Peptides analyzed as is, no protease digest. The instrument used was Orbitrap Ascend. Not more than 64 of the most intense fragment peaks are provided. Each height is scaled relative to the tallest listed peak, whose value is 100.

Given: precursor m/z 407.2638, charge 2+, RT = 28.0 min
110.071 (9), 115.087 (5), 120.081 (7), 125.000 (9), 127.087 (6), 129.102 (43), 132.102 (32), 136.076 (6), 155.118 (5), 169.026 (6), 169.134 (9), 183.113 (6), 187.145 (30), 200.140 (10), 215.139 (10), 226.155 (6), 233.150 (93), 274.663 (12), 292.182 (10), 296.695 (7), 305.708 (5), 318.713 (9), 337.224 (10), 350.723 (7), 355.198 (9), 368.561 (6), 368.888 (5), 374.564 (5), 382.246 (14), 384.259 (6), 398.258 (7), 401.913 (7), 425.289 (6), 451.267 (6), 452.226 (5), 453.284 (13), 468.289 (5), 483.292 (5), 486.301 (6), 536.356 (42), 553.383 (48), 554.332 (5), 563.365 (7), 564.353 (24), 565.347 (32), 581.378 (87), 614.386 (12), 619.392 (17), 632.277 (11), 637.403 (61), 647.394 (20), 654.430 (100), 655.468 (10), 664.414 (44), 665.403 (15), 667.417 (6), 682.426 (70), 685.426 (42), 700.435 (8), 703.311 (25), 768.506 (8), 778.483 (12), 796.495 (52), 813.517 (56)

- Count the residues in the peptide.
  8 residues.

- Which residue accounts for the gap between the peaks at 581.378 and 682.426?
  A difference of 101.048 is observed; it matches threonine (T), residue mass 101.048.

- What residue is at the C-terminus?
  Leucine or isoleucine [L/I].

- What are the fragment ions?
  654.43 (a7), 233.15 (y2), 581.38 (b6), 682.43 (b7), 813.52 (parent), 553.38 (a6), 664.41 (b7-H2O), 685.43 (y7), 132.10 (y1), 564.35 (b6-NH3), 665.40 (b7-NH3), 382.25 (internal-KGPV), 614.39 (y6), 200.14 (b2), 215.14 (y2-H2O), 355.20 (internal-GPVT), 398.26 (parent-H2O²⁺), 563.37 (b6-H2O), 183.11 (b2-NH3), 667.42 (y7-H2O)

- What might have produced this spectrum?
  KAKGPVTI
Estimated confidence: probable